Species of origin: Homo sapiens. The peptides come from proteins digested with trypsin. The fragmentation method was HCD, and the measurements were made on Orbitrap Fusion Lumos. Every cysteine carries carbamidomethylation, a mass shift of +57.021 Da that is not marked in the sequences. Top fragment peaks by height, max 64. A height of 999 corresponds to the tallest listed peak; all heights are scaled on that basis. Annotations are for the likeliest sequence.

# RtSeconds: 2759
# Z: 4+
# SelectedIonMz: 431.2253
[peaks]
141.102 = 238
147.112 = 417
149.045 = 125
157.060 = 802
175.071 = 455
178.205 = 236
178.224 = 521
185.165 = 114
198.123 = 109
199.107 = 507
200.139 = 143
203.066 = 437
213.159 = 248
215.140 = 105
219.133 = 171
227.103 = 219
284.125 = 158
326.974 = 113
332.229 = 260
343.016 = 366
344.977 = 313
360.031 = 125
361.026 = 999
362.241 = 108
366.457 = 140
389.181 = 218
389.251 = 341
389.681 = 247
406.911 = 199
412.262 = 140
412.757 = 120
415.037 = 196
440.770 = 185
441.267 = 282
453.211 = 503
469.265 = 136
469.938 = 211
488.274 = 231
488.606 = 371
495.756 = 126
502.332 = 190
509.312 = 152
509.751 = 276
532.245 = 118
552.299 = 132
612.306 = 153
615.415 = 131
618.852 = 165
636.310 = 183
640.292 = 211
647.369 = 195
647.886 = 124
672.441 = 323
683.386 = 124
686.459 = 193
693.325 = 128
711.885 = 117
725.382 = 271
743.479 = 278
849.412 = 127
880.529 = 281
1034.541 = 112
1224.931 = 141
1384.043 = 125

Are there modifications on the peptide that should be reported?
Yes. The peptide carries the following: a diglycine remnant of ubiquitin on K14.

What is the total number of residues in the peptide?
15 amino acid residues.

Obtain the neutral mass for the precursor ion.
1720.872 Da, found by subtracting 1.00728 from the m/z and multiplying the difference by 4.

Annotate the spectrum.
[(147.112, "y1 +K"), (389.251, "y2 +K(gg)"), (502.332, "y3 +L"), (615.415, "y4 +L"), (672.441, "y5 +G"), (743.479, "y6 +A"), (880.529, "y7 +H"), (440.770, "y7²⁺"), (618.852, "y10²⁺ +ENI"), (647.369, "y11²⁺ +G"), (711.885, "y12²⁺ +E"), (203.066, "b2 +SD"), (175.071, "a2"), (284.125, "internal PEG"), (640.292, "internal PEGENI")]

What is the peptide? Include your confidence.
SDPEGENIHAGLLK(gg)K
Conf.: 99%

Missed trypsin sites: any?
No.